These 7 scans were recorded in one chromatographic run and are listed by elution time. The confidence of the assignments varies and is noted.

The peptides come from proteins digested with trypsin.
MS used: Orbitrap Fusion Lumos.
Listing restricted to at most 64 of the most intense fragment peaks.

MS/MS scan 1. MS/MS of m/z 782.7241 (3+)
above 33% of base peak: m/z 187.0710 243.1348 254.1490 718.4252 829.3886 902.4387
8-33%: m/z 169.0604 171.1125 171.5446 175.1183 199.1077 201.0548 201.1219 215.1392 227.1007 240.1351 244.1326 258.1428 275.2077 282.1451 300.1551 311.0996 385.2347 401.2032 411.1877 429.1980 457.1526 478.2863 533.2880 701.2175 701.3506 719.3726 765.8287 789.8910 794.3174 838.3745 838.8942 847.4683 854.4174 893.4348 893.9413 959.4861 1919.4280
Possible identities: unassigned

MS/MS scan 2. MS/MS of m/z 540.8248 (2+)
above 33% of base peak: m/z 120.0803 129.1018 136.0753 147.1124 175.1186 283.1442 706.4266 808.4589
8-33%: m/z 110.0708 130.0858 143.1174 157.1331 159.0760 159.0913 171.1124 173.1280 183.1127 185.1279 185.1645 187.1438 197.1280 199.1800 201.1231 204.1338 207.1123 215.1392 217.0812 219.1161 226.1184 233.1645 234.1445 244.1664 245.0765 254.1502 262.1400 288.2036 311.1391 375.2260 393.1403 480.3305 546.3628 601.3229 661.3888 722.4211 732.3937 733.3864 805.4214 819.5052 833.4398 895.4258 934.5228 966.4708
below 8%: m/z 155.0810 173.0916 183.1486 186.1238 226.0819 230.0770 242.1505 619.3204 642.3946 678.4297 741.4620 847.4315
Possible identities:
  RIPLPELDK (moderate, 65%)
  something else (very low, 35%)
Peak assignments:
m/z 147.1124: y1
m/z 262.1400: y2
m/z 375.2260: y3
m/z 601.3229: y5
m/z 480.3305: b4
m/z 706.4266: b6
m/z 819.5052: b7
m/z 934.5228: b8
m/z 129.1018: y1-H2O
m/z 130.0858: y1-NH3
m/z 678.4297: a6

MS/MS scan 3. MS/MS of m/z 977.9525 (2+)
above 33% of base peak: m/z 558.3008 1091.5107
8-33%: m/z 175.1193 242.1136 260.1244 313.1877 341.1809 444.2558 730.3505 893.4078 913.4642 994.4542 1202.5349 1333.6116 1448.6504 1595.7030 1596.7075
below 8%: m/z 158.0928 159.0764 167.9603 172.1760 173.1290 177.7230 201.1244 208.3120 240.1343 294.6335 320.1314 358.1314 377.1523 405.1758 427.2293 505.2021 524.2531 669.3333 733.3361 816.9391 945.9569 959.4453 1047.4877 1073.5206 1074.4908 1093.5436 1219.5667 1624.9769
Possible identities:
  TGTVFDNQPTYGDNPTAR selected as M+1 (high, 90%)
Modified residues: none | Bond coverage: 13 of 17 | Order taken from the database: T1-G2, G12-D13, P15-A17
Peak assignments:
m/z 175.1193: y1
m/z 444.2558: y4
m/z 558.3008: y5
m/z 730.3505: y7
m/z 893.4078: y8
m/z 994.4542: y9
m/z 1091.5107: y10
m/z 1219.5667: y11
m/z 1333.6116: y12
m/z 1448.6504: y13
m/z 1595.7030: y14
m/z 159.0764: b2
m/z 260.1244: b3
m/z 158.0928: y1-NH3
m/z 427.2293: y4-NH3
m/z 1074.4908: y10-NH3
m/z 1202.5349: y11-NH3
m/z 242.1136: b3-H2O
m/z 341.1809: b4-H2O
m/z 173.1290: int TV-CO
m/z 201.1244: int TV
m/z 505.2021: int FDNQ
m/z 1596.7075: y14 13C

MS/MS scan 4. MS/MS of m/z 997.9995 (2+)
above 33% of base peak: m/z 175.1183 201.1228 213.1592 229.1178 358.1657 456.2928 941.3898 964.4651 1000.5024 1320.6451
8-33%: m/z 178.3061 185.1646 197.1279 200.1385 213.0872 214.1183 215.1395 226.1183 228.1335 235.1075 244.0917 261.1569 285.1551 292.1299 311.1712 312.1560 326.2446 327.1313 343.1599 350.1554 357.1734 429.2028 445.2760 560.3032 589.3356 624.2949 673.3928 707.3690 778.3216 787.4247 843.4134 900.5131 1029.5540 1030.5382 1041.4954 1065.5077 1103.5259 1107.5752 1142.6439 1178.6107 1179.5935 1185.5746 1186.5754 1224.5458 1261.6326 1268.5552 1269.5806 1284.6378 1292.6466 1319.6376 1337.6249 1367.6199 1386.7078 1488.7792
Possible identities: unidentified

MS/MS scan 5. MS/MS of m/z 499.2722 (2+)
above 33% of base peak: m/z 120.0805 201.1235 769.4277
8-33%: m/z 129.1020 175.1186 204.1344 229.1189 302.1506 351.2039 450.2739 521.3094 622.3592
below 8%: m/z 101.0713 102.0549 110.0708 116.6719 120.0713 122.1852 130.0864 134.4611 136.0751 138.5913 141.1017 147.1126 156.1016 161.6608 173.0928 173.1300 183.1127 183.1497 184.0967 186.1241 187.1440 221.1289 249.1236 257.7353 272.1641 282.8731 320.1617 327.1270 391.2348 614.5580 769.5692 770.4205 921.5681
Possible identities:
  DLFTAVFGK (very high, 99%)
Modified residues: none | Bond coverage: 7 of 8 | Order taken from the database: D1-L2
Peak assignments:
m/z 147.1126: y1
m/z 204.1344: y2
m/z 351.2039: y3
m/z 450.2739: y4
m/z 521.3094: y5
m/z 622.3592: y6
m/z 769.4277: y7
m/z 229.1189: b2
m/z 129.1020: y1-H2O
m/z 130.0864: y1-NH3
m/z 186.1241: y2-H2O
m/z 201.1235: a2
m/z 173.0928: int TA
m/z 221.1289: int FT-CO
m/z 249.1236: int FT
m/z 302.1506: int FTA-H2O
m/z 320.1617: int FTA
m/z 120.0805: imm. F

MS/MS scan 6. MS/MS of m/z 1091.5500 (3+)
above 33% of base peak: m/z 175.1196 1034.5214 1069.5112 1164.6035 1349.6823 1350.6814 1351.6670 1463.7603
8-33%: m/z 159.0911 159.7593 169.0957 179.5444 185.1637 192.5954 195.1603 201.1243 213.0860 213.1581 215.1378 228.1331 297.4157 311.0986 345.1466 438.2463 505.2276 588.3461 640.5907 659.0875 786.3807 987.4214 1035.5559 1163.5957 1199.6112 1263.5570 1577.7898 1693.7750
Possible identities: no peptide assigned

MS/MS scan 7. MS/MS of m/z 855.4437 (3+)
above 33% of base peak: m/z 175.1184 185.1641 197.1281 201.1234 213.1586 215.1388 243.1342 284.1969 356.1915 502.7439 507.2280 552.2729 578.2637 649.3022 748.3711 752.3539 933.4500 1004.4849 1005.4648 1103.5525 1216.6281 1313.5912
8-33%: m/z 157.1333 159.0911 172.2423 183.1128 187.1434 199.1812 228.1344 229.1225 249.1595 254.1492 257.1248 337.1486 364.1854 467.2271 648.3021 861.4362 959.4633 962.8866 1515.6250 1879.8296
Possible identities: no peptide assigned